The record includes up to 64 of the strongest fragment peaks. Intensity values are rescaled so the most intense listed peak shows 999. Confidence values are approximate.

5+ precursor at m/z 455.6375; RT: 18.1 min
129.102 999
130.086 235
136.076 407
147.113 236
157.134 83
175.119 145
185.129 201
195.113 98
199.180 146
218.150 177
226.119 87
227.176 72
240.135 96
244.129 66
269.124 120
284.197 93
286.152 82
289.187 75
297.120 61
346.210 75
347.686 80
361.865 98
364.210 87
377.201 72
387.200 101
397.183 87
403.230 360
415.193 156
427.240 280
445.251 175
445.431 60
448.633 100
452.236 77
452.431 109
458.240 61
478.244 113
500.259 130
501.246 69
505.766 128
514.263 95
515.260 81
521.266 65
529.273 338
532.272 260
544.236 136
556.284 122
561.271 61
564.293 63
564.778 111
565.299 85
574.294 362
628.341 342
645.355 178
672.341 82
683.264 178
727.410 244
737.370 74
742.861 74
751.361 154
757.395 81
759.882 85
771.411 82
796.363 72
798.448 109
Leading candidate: EREEKVKETQEDKLEGGAAK
Reliability: firm, 99%
Mods: none; Theoretical neutral mass: 2273.1499 Da; Precursor error: +0.5 ppm; Intensity explained: 53%; Source protein: Band 4.1-like protein 2 (EPB41L2, O43491); Neutral mass: 2273.151 Da
Labelled peaks: y1-18 = 129.102, y5 = 403.230, y7-17 = 628.341, y6 = 532.272, y1 = 147.113, y1-17 = 130.086, y7 = 645.355, y2 = 218.150, b3 = 415.193, b12^2 = 751.361, b4 = 544.236, y10-18^2 = 500.259, b8-18^2 = 505.766, b9-18^2 = 556.284, b2-17 = 269.124, y11-17^2 = 564.778, a3 = 387.200, y6-18 = 514.263, b3-18 = 397.183, b9^2 = 565.299, b5 = 672.341, b2 = 286.152, b6 = 771.411, precursor-17^5 = 452.236, y4 = 346.210, y3 = 289.187, b9^3 = 377.201, b12^3 = 501.246, internal DK = 244.129, y11-18^2 = 564.293

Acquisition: The specimen is from Homo sapiens. Recorded for this sample: clinical group: histologically normal; time: fetal; material: gut; extract: basic reversed-phase peptide fractionation; method: basic reversed-phase fractionation, LTQ Orbitrap Elite; fraction: 02. Proteins were cut into peptides with trypsin. Ions fragmented via HCD.